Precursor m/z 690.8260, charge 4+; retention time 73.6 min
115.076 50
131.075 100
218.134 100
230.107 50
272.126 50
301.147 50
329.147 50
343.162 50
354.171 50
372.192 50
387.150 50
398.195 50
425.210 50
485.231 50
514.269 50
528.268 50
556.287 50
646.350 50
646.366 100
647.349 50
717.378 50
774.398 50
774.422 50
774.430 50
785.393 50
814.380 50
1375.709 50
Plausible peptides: {"SAAAAAAAEAAEAEAEGAEESGAGAGEEIAK": "about even, 60%", "another sequence or form": "about even, 40%"}
Neutral mass: 2759.275 Da
Interpreted peaks:
646.350 → y6
717.378 → y7
774.398 → y8
301.147 → b4
372.192 → b5
514.269 → b7
785.393 → b10
354.171 → b5-H2O
425.210 → b6-H2O
272.126 → internal-AAE
329.147 → internal-AEGA

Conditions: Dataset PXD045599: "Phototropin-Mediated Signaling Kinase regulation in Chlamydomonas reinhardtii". This one is from Chlamydomonas reinhardtii. Digestion of the proteins employed trypsin. Spectra from TripleTOF 5600.